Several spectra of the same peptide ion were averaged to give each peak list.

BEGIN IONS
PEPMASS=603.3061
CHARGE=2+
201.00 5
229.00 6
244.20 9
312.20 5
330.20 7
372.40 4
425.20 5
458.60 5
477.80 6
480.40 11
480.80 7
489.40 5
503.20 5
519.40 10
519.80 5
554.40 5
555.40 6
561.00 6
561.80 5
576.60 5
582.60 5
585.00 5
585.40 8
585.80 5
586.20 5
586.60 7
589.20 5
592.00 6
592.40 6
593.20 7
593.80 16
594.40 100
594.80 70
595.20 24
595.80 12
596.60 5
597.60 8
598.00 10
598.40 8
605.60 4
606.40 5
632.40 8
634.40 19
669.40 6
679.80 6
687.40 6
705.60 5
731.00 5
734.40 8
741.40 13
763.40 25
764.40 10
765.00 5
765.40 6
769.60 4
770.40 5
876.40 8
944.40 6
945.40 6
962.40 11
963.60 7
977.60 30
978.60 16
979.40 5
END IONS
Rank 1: VETLEDFQPK
Probability: 99%
PTMs: none; Theoretical neutral mass: 1204.5976 Da; Cleavages seen: 7 of 9
Labelled peaks:
prec-H2O^2+ 594.40
y8 977.60
y6 763.40
y5 634.40
y8 isotope 978.60
b8 962.40
y8-H2O^2+ 480.40
y6 isotope 764.40
y4 519.40
y2 244.20
y7 876.40
b3 330.20
b8 isotope 963.60
b8-NH3 945.40
b8-H2O 944.40
b6-H2O 669.40
b6 687.40
b4-H2O 425.20
b3-H2O 312.20
b5-H2O 554.40
y3 372.40

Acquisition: The sample is from Danio rerio. Fragmentation technique: CID. Expect fragment mass errors of up to 0.5 m/z.